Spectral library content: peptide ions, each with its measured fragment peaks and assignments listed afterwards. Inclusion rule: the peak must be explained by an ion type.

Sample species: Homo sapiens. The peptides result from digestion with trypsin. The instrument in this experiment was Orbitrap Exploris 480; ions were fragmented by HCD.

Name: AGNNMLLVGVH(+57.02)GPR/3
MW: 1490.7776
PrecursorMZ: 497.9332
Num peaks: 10
129.065 34 b2+
175.119 23 y1+
272.171 13 y2+
329.192 32 y3+
340.124 17 b4-NH3+
523.272 37 y4+
679.362 100 y6+
778.425 94 y7+
891.513 42 y8+
1004.603 19 y9+
ID confidence: 0.90